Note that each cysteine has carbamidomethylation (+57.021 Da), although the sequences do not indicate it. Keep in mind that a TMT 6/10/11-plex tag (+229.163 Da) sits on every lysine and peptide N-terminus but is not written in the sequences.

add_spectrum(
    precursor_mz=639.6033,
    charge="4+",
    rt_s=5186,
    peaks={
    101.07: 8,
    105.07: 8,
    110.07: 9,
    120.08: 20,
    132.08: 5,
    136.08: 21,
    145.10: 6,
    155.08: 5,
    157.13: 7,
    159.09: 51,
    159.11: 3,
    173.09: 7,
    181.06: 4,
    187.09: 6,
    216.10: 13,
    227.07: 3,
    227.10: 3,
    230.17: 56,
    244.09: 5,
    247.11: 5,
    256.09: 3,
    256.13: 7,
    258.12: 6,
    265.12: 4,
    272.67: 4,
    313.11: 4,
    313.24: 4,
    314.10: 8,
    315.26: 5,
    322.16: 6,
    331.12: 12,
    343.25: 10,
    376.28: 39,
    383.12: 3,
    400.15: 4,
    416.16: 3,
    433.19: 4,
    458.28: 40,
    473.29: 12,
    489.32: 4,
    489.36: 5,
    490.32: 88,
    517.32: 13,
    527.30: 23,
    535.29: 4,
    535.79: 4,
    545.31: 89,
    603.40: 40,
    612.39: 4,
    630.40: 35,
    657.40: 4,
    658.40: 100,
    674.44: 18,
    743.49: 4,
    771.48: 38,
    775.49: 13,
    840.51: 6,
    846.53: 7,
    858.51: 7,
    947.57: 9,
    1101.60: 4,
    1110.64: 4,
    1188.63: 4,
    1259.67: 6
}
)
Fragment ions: 376.28 y1, 490.32 y2, 603.40 y3, 674.44 y4, 775.49 y5, 846.53 y6, 947.57 y7, 1110.64 y8, 343.25 b1, 458.28 b2, 545.31 b3, 658.40 b4, 771.48 b5, 858.51 b6, 1101.60 b8, 1188.63 b9, 1259.67 b10, 473.29 y2-NH3, 527.30 b3-H2O, 840.51 b6-H2O, 315.26 a1, 517.32 a3, 630.40 a4, 743.49 a5, 145.10 internal TA-CO, 155.08 internal TA-H2O, 173.09 internal TA, 216.10 internal SQ, 244.09 internal QD, 247.11 internal YT-H2O, 258.12 internal AW, 265.12 internal YT, 313.11 internal SQD-H2O, 331.12 internal SQD, 101.07 imm(Q), 136.08 imm(Y), 159.09 imm(W), 230.17 cleaved tag
Proposed peptide: IDSIISQDSAWYTATAINK 0.99
Modifications: only the fixed ones
Intensity explained: 85%
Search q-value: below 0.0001
Organism: Mus musculus
Stretches of unproven order: Q7-D8

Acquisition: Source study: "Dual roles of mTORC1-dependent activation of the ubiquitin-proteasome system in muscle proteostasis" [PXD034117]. Biological source: Mus musculus. Conditions of this sample: material: skeletal muscle. Proteins were subjected to digestion with trypsin. Data were collected on Q Exactive HF.